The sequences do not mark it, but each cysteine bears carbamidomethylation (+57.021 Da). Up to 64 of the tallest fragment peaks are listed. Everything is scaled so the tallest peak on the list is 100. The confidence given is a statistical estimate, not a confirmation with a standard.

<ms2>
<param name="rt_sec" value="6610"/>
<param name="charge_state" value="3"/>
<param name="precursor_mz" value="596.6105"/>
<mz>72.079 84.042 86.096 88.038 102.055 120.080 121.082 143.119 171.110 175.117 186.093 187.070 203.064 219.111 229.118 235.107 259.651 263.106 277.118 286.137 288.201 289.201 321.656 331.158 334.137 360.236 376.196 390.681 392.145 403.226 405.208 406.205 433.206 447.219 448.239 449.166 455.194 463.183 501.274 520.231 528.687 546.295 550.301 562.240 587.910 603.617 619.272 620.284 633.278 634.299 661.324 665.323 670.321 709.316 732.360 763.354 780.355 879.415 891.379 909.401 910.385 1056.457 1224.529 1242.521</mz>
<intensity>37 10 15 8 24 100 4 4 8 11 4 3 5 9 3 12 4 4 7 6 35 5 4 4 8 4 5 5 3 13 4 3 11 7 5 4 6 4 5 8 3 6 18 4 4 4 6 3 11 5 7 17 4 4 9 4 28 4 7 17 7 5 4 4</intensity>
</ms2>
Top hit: VADFIDAFEDDFDIR, probability 99%
Molecular formula: C81H114N18O28; Monoisotopic mass: 1786.8050 Da; Precursor error: +2.6 ppm; Share of listed intensity explained: 78%; Bond coverage: 13 of 14; Source protein: Alanine dehydrogenase (ocd1, I3R1P5); Precursor neutral mass: 1786.810 Da; Order not shown by the fragments: V1-A2
Peak annotations: 72.079 is immonium V | 86.096 is immonium L/I | 88.038 is immonium D | 102.055 is immonium E | 120.080 is immonium F | 121.082 is immonium F isotope | 143.119 is a(2) | 171.110 is b(2) | 175.117 is y(1) | 187.070 is int. AD | 219.111 is int. AF | 229.118 is int. ID | 277.118 is int. FE | 286.137 is b(3) | 288.201 is y(2) | 334.137 is int. ADF | 390.681 is y(6)++ | 392.145 is int. FED | 403.226 is y(3) | 405.208 is a(4) | 433.206 is b(4) | 447.219 is int. ADFI | 455.194 is y(7)++ | 463.183 is int. DAFE | 520.231 is y(8)-NH3++ | 546.295 is b(5) | 550.301 is y(4) | 661.324 is b(6) | 665.323 is y(5) | 732.360 is b(7) | 780.355 is y(6) | 879.415 is b(8) | 891.379 is y(7)-H2O | 909.401 is y(7) | 1056.457 is y(8) | 1224.529 is y(10)-H2O | 1242.521 is y(10)

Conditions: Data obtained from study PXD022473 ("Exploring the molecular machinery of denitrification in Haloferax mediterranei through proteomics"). The sample was obtained from Haloferax mediterranei ATCC 33500. Conditions of this sample: strain: R-4 (ATCC 33500); material: membrane fraction (detergent micelles); genotype: wild type; treatment: anaerobic with 50 mM nitrate (denitrifying); time: 6 days anaerobic incubation; medium: 20% salt water with 0.5% yeast extract; extract: Triton X-100 solubilised membrane proteins; method: reversed-phase peptide LC, positive ESI QTOF, Auto MS/MS. Enzymatic digestion was performed using trypsin. The data were collected using CID fragmentation.